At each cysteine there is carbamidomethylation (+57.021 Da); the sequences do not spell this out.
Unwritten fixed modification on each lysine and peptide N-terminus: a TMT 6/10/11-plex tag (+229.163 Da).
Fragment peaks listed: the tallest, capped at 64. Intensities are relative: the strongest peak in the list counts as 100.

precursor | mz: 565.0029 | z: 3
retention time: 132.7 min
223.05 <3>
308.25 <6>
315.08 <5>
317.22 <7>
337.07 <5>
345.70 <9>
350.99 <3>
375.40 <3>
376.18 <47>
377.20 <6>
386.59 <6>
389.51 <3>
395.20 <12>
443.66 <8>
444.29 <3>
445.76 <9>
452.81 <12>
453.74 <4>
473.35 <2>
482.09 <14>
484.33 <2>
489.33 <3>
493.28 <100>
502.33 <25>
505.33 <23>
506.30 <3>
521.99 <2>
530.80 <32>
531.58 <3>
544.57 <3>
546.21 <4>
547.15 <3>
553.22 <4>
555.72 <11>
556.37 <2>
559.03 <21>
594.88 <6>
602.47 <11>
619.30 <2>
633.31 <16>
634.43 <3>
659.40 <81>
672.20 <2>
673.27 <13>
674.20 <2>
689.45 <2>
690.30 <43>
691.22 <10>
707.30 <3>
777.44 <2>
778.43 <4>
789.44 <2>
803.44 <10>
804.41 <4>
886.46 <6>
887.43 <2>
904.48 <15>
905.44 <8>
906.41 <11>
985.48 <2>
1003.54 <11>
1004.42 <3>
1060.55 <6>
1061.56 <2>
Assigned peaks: 317.22 = y3(2+), 345.70 = y4(2+) or b4(2+), 376.18 = y1, 377.20 = y1 13C, 395.20 = y5(2+), 443.66 = b6-18(2+), 445.76 = y6(2+), 452.81 = b6(2+), 493.28 = b7-18(2+) or y7-18(2+), 502.33 = y7(2+) or b7(2+), 505.33 = y2, 506.30 = y2 13C, 530.80 = b8(2+), 559.03 = precursor-18(3+), 594.88 = b9(2+), 602.47 = y9(2+), 619.30 = b3, 633.31 = y3, 634.43 = y3 13C, 659.40 = b10(2+), 673.27 = y4-17 or b4-17, 690.30 = y4 or b4, 789.44 = y5, 803.44 = b5, 804.41 = b5 13C, 886.46 = b6-18, 887.43 = b6-18 13C, 904.48 = b6, 905.44 = b6 13C, 1003.54 = y7 or b7, 1060.55 = b8, 1061.56 = b8 13C
Likeliest peptide: LFEALTVGQEK
Confidence: near certain, 99%
Runners-up: none
Molecular formula: C72[13C]8H131N15[15N]2O22 | Intensity explained: 80% | Bonds covered: 7 of 10 | From protein: DENN domain-containing protein 3 (DENND3, A2RUS2) | Observed mass: 1691.987 Da | Stretches of unproven order: L1-F2, A4-L5, V7-G8

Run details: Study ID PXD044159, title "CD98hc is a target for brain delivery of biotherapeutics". Species of origin: Homo sapiens. The sample was digested using trypsin. MS instrument: Orbitrap Fusion | fragmentation: CID. Fragment masses are of low resolution, good to about 0.5 m/z.